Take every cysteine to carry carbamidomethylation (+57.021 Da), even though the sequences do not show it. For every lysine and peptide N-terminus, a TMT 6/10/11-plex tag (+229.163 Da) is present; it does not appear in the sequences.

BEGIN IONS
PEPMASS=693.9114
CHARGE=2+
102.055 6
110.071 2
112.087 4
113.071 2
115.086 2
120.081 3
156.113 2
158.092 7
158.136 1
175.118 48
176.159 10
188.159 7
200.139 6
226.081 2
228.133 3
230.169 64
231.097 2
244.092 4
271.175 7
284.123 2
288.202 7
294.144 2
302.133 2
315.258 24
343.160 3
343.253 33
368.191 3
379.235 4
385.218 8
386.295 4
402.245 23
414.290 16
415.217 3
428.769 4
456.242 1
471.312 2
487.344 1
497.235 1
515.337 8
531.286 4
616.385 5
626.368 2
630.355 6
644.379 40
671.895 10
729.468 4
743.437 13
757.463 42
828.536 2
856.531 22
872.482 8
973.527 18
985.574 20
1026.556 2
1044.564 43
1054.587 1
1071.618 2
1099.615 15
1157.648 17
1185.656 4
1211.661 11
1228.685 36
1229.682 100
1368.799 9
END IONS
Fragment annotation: [(102.06, "imm(E)"), (112.09, "imm(R-NH3)"), (158.09, "y1-NH3"), (175.12, "y1"), (200.14, "NI-CO internal"), (226.08, "EN-H2O internal"), (228.13, "NI internal"), (230.17, "tag ion"), (231.10, "TE internal"), (244.09, "EN internal"), (271.18, "y2-NH3"), (284.12, "ATE-H2O internal"), (288.20, "y2"), (302.13, "ATE internal"), (315.26, "a1"), (343.16, "VEN internal"), (343.25, "b1"), (385.22, "y3-NH3"), (386.30, "a2"), (402.25, "y3"), (414.29, "b2"), (415.22, "ATEI internal"), (456.24, "IVEN internal"), (487.34, "a3"), (515.34, "b3"), (531.29, "y4"), (616.39, "a4"), (626.37, "b4-H2O"), (630.36, "y5"), (644.38, "b4"), (729.47, "a5"), (743.44, "y6"), (757.46, "b5"), (828.54, "a6"), (856.53, "b6"), (872.48, "y7"), (973.53, "y8"), (985.57, "b7"), (1026.56, "y9-H2O"), (1044.56, "y9"), (1071.62, "a8"), (1099.62, "b8")]
Interpretation: LATEIVENIR, 0.99
Modified residues: only the fixed ones
Chemical formula: C58[13C]4H108N15[15N]O19
Mass error: +0.1 ppm
Bond coverage: 9 of 9
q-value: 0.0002
Source protein: Endothelin-converting enzyme 1 (NEMVEDRAFT_v1g157697, A7REV1)
Residues: 412-421
Taxon: Nematostella vectensis
Neutral mass: 1385.808 Da
Stretches of unproven order: none

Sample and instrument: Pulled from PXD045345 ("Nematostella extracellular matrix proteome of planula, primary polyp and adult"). Taxonomy: Nematostella vectensis. Conditions of this sample: material: decellularized mesoglea (extracellular matrix). Proteins were subjected to digestion with trypsin. Instrument = Q Exactive.